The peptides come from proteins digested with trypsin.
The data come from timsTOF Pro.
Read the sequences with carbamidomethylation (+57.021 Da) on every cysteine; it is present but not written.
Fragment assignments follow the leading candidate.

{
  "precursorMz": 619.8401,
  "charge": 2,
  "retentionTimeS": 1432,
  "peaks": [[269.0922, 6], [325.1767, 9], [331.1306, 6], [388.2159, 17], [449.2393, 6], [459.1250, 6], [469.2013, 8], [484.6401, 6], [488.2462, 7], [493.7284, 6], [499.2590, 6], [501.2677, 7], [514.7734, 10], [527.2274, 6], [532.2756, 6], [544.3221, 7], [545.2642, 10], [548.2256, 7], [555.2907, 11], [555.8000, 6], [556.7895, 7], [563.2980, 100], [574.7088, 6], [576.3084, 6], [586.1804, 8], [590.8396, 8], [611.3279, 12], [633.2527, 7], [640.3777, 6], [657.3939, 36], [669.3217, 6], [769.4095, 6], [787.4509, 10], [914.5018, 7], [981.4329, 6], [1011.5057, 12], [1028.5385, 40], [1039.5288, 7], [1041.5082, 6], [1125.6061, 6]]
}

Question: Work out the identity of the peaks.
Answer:
m/z 388.22: y4+
m/z 544.32: y5+ +R
m/z 657.39: y6+ +L
m/z 914.50: y8+ +QE
m/z 1028.54: y9+ +N
m/z 514.77: y9++
m/z 1125.61: y10+ +P
m/z 563.30: y10++
m/z 640.38: y6-NH3+
m/z 769.41: y7-NH3+
m/z 449.24: y8-NH3++
m/z 1011.51: y9-NH3+
m/z 611.33: p-NH3++
m/z 469.20: PNQE internal

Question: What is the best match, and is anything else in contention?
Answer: LPNQELRPGSK
Match confidence: 99%

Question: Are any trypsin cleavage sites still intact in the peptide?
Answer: There are none.